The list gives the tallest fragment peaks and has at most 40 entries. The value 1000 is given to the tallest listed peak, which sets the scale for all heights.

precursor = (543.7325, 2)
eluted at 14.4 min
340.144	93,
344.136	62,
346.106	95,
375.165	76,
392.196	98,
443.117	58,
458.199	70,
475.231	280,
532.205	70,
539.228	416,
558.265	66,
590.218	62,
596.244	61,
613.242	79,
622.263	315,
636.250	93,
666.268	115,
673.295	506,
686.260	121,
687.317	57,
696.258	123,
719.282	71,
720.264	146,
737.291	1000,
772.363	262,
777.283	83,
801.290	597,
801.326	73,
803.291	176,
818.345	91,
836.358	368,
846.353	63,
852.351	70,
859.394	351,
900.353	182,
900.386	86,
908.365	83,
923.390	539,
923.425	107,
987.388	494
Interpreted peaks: 392.20 is y3+ +NMK, 539.23 is y4+ +M(ox), 686.26 is y5+ +M(ox), 801.29 is y6+ +D, 900.35 is y7+ +V, 987.39 is y8+ +S, 375.17 is y3-NH3+, 475.23 is y4-CH4SO+, 622.26 is y5-CH4SO+, 737.29 is y6-CH4SO+, 836.36 is y7-CH4SO+, 923.39 is y8-CH4SO+
Ranked matches:
  VSVDM(ox)M(ox)NMK, fair, 80%
  VSVDM(ox)MNM(ox)K, speculative, 15%

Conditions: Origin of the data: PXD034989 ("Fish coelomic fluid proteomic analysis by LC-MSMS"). The proteins were cleaved with trypsin. Note that the instrument was timsTOF Pro.